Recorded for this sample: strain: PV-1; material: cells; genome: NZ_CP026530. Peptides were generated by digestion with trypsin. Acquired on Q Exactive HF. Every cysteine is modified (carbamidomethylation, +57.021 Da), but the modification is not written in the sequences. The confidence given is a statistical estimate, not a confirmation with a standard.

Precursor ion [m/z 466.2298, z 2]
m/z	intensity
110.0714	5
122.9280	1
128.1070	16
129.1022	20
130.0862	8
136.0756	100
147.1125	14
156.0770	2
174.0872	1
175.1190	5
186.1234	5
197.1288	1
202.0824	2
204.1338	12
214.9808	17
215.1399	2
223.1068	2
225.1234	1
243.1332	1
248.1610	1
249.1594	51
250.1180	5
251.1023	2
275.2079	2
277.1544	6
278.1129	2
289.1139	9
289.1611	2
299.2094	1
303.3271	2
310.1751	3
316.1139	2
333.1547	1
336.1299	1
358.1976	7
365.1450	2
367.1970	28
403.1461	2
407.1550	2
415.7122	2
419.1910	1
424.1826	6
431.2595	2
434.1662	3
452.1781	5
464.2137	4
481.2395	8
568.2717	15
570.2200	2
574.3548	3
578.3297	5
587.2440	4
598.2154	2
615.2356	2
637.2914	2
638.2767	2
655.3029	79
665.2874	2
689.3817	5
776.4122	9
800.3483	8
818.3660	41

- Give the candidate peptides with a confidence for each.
  IYSSNYGK
Probability correct: 0.99

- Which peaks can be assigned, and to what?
  147.1125 -> y1 | 204.1338 -> y2 | 367.1970 -> y3 | 481.2395 -> y4 | 568.2717 -> y5 | 655.3029 -> y6 | 818.3660 -> y7 | 277.1544 -> b2 | 129.1022 -> y1-H2O | 130.0862 -> y1-NH3 | 186.1234 -> y2-H2O | 464.2137 -> y4-NH3 | 637.2914 -> y6-H2O | 638.2767 -> y6-NH3 | 800.3483 -> y7-H2O | 249.1594 -> a2 | 174.0872 -> internal-SN-CO | 202.0824 -> internal-SN | 223.1068 -> internal-YS-CO | 250.1180 -> internal-NY-CO | 251.1023 -> internal-YS | 278.1129 -> internal-NY | 289.1139 -> internal-SSN | 365.1450 -> internal-SNY | 452.1781 -> internal-YSSN | 136.0756 -> immonium Y

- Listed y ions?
  y1, y2, y3, y4, y5, y6 and y7.

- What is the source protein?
  Peptidase M23B (NAMH_1549, B9L6F0, Nautilia profundicola), residues 336 to 343.

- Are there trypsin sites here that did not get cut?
  No missed cleavages.